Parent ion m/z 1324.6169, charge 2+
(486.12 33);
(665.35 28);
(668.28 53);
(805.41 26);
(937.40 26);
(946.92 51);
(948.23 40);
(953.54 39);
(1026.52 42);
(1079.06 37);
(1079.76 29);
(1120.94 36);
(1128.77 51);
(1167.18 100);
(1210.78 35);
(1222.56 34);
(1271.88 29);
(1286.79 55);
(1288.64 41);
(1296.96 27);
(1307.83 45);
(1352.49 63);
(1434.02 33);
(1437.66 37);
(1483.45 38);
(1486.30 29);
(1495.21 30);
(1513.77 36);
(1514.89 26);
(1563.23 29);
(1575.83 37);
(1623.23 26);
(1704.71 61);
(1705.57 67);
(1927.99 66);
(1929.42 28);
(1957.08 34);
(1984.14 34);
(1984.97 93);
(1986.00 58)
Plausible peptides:
1) YFIAVAGPENQDTDFTWEEFIR 0.60
Neutral mass: 2647.219 Da
Annotated peaks: [(1984.14, "y16"), (665.35, "b6"), (948.23, "b9")]

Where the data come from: The sample was obtained from Cutibacterium granulosum DSM 20700. For digestion, trypsin was used. Setup: Orbitrap Fusion Lumos, CID. Fragment m/z values are accurate only to about 0.5.